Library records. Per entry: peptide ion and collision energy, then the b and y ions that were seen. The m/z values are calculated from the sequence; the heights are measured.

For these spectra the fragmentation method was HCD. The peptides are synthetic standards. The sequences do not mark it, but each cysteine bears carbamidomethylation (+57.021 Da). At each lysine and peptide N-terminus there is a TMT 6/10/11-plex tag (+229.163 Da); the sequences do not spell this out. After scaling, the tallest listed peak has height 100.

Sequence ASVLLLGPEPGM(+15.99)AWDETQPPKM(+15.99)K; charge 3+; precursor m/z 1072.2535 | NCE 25
301.2073/3 b1
376.2757/6 y1
388.2393/3 b2
487.3078/13 b3
537.8409/77 y5²⁺
600.3918/22 b4
601.8702/6 y6²⁺
652.3940/9 y7²⁺
713.4759/46 b5
716.9153/25 y8²⁺
774.4288/7 y9²⁺
826.5599/100 b6
883.5814/54 b7
902.9870/4 y11²⁺
977.6218/4 y4
1053.5419/49 y14²⁺
1074.6746/72 y5
1109.6768/52 b9
1166.5895/38 y16²⁺
1195.1002/75 y17²⁺
1202.7332/4 y6
1251.6423/26 y18²⁺
1303.7808/4 y7
1308.1843/14 y19²⁺
1364.7263/9 y20²⁺
1410.7864/4 b12
1420.2423/4 b22²⁺
1481.8235/4 b13
1547.8503/4 y9
1782.9298/3 b15

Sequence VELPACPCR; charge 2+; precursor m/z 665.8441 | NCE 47
175.1190/41 y1
329.2386/44 b1
335.1496/1 y2
432.2024/20 y3
458.2812/100 b2
571.3653/53 b3
592.2330/6 y4
663.2701/4 y5
668.4180/10 b4
739.4551/12 b5
760.3229/18 y6
873.4070/13 y7
899.4858/2 b6
1002.4495/4 y8

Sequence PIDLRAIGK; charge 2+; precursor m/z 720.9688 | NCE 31
376.2757/15 y1
433.2972/6 y2
440.3070/4 b2
443.8054/100 y6²⁺
501.3189/4 y7²⁺
533.3345/2 b8²⁺
546.3813/4 y3
555.3340/58 b3
617.4184/9 y4
668.4180/2 b4
773.5195/2 y5
824.5192/5 b5
886.6036/56 y6
1001.6305/4 y7
1008.6403/3 b7

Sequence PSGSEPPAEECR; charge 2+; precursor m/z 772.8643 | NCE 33
175.1190/14 y1
335.1496/44 y2
414.2550/11 b2
464.1922/17 y3
471.2765/4 b3
558.3085/12 b4
593.2348/2 y4
687.3511/100 b5
761.3246/4 y6
784.4039/7 b6
858.3774/80 y7
952.4937/6 b8
987.4200/5 y8
1074.4520/4 y9
1081.5364/17 b9
1131.4735/8 y10
1210.5789/19 b10
1218.5055/5 y11
1370.6096/4 b11

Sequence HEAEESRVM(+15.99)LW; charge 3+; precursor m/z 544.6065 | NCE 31
184.1182/2 b1²⁺
205.0972/29 y1
248.6395/20 b2²⁺
284.1581/26 b3²⁺
318.1812/8 y2
348.6794/14 b4²⁺
367.2291/25 b1
413.2007/6 b5²⁺
456.7166/2 b6²⁺
496.2717/21 b2
534.7672/19 b7²⁺
567.3088/13 b3
584.3014/18 b8²⁺
657.8191/100 b9²⁺
696.3514/11 b4
714.3611/47 b10²⁺
720.3862/3 y5
807.4182/14 y6
825.3940/7 b5
936.4608/15 y7
1065.5034/9 y8

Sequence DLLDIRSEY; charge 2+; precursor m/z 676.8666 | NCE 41
182.0812/8 y1
345.1971/53 b1
398.1558/2 y3
458.2812/39 b2
478.2923/6 b6²⁺
521.8083/1 b7²⁺
554.2569/5 y4
571.3653/21 b3
586.3297/2 b8²⁺
667.3409/82 y5
686.3922/100 b4
782.3679/2 y6
799.4763/6 b5
1008.5360/8 y8